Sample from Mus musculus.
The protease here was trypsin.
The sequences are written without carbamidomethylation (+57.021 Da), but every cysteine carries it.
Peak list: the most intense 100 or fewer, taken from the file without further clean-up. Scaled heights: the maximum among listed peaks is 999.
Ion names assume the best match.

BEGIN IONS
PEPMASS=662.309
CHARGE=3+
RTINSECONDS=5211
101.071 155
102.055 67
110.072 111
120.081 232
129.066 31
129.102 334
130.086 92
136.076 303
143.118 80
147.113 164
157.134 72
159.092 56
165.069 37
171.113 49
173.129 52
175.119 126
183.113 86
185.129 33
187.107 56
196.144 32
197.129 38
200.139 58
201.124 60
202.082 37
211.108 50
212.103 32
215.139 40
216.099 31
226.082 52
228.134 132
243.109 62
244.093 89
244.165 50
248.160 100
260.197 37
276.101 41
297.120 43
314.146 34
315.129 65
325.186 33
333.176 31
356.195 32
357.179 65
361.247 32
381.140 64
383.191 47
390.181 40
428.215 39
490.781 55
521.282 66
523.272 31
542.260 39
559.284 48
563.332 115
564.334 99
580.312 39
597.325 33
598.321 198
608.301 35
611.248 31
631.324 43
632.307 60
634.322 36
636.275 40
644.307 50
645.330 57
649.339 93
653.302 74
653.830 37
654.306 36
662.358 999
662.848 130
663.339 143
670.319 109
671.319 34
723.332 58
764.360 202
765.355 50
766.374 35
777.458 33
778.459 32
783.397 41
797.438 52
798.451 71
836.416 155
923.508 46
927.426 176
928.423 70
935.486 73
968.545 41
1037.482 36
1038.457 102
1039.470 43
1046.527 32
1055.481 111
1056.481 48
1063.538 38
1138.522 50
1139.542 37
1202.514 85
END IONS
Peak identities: 129.102 [y1-H2O]; 136.076 [immonium Y]; 764.360 [y6]; 927.426 [y7]; 147.113 [y1]; 101.071 [immonium Q]; 228.134 [b2]; 1055.481 [y8]; 670.319 [b6]; 1038.457 [y8-NH3]; 248.160 [y2]; 649.339 [y5]; 130.086 [y1-NH3]; 1202.514 [y9]; 653.302 [b6-NH3]; 928.423 [y7 isotope]; 102.055 [immonium E]; 521.282 [y4]; 315.129 [int. NEA]; 357.179 [b3]; 632.307 [y5-NH3]; 200.139 [a2]; 1138.522 [y9-CH4SO]; 211.108 [b2-NH3]; 1056.481 [y8 isotope]; 297.120 [int. NEA-H2O]; 631.324 [y5-H2O]; 783.397 [b7]; 428.215 [b4]; 542.260 [b5]; 1037.482 [y8-H2O]; 654.306 [b6-NH3 isotope]; 766.374 [b7-NH3]; 314.146 [int. ANQ]; 671.319 [b6 isotope]; 356.195 [int. NQL]; 361.247 [y3]
Assignment: INEANQLM(ox)QYDQCLTK
Match confidence: firm
Elemental formula: C82H133N23O30S2
Explained intensity: 41%
Protein match: N-acetylgalactosaminyltransferase 7 (Galnt7, Q80VA0)
Organism: Mus musculus
Measured neutral mass: 1983.905 Da
Order taken from the database: I1-N2